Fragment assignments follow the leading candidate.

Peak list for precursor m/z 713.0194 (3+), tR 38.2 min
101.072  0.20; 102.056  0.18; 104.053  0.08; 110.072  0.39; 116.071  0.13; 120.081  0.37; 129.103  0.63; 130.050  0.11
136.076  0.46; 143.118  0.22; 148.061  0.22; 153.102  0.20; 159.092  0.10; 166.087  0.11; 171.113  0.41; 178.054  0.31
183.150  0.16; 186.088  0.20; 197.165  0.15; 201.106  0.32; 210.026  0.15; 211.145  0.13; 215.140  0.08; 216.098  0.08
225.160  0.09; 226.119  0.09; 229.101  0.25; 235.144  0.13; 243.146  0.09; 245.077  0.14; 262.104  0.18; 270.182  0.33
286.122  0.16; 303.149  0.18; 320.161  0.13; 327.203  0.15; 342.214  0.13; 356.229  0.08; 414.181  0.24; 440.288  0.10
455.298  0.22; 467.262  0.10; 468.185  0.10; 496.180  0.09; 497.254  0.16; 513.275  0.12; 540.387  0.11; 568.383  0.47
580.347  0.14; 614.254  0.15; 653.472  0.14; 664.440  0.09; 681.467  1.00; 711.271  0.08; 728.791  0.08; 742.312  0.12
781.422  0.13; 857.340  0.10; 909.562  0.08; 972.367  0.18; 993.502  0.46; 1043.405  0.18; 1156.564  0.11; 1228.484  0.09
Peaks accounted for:
- 148.061: y1+
- 262.104: y2+
- 614.254: y5+
- 742.312: y7+
- 857.340: y8+
- 972.367: y9+
- 1043.405: y10+
- 1228.484: y12+
- 728.791: y14++
- 243.146: b2+
- 342.214: b3+
- 455.298: b4+
- 568.383: b5+
- 681.467: b6+
- 909.562: b8+
- 130.050: y1-H2O+
- 245.077: y2-NH3+
- 226.119: b2-NH3+
- 664.440: b6-NH3+
- 540.387: a5+
- 653.472: a6+
- 286.122: internal PMG
- 327.203: internal NVL
- 414.181: internal PMGQ
- 440.288: internal NVLL
- 101.072: immonium Q
- 102.056: immonium E
- 104.053: immonium M
- 110.072: immonium H
Candidates, best first: {"KNVLLLPMGQADDGAHSQNE": "99%"}
Modifications: none
Explained intensity: 44%
Backbone bonds with an ion: 13 of 19
Residues whose order the peaks leave open: K1-N2, P7-M8, G9-Q10, G14-A15, H16-Q18

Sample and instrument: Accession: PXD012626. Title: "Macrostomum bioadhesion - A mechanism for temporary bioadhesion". The sample analysed here came from Macrostomum lignano. The sample: strain: DV1; material: tail tissue; extract: deglycosylated. Cleaved with Lys-N. The peptide ions were fragmented by HCD; the mass spectrometer was Q Exactive.